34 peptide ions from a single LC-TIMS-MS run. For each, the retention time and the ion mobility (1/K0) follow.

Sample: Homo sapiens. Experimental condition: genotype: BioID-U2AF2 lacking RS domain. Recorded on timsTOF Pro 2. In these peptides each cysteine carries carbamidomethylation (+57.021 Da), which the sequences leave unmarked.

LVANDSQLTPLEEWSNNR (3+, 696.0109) RT 75.2 min; 1/K0 = 0.950
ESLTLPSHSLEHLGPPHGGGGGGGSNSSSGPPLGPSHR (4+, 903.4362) RT 56.7 min; 1/K0 = 1.152
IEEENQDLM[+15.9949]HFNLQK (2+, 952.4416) RT 54.5 min; 1/K0 = 1.164
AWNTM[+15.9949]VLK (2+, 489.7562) RT 49.6 min; 1/K0 = 0.844
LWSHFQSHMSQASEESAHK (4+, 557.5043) RT 36.5 min; 1/K0 = 0.874
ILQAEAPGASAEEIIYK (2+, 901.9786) RT 68.6 min; 1/K0 = 1.147
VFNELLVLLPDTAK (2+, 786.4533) RT 97.0 min; 1/K0 = 1.076
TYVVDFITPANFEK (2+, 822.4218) RT 85.2 min; 1/K0 = 1.067
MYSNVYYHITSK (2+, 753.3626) RT 48.4 min; 1/K0 = 1.039
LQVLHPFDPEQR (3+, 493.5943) RT 59.6 min; 1/K0 = 0.832
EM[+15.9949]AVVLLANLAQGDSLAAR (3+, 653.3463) RT 88.2 min; 1/K0 = 0.952
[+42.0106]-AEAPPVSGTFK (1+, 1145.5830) RT 60.0 min; 1/K0 = 1.421
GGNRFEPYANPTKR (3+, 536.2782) RT 30.4 min; 1/K0 = 0.861
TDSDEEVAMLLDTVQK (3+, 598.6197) RT 85.5 min; 1/K0 = 0.915
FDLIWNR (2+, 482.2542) RT 73.1 min; 1/K0 = 0.833
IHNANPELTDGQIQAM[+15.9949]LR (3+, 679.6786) RT 55.6 min; 1/K0 = 0.938
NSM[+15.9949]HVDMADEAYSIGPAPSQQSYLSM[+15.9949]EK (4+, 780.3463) RT 64.8 min; 1/K0 = 1.020
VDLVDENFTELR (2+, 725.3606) RT 75.3 min; 1/K0 = 1.010
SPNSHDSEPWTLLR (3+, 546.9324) RT 61.6 min; 1/K0 = 0.839
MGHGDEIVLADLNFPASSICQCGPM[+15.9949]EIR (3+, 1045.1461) RT 86.7 min; 1/K0 = 1.060
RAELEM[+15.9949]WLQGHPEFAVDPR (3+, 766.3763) RT 74.1 min; 1/K0 = 1.001
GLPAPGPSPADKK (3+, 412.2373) RT 26.6 min; 1/K0 = 0.788
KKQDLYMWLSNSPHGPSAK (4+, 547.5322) RT 54.5 min; 1/K0 = 0.883
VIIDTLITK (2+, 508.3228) RT 67.2 min; 1/K0 = 0.871
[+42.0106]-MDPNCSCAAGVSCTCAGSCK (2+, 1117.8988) RT 53.2 min; 1/K0 = 1.215
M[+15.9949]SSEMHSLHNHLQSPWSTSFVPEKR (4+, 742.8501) RT 55.4 min; 1/K0 = 1.031
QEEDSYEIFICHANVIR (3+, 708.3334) RT 74.1 min; 1/K0 = 0.990
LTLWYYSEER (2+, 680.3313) RT 72.1 min; 1/K0 = 0.997
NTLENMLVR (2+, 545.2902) RT 61.6 min; 1/K0 = 0.903
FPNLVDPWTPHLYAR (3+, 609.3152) RT 83.8 min; 1/K0 = 0.890
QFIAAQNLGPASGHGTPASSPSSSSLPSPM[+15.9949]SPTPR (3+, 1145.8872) RT 63.3 min; 1/K0 = 1.105
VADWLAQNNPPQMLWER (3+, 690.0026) RT 85.8 min; 1/K0 = 0.883
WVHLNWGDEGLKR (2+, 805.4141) RT 59.5 min; 1/K0 = 1.094
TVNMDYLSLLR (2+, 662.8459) RT 84.9 min; 1/K0 = 0.955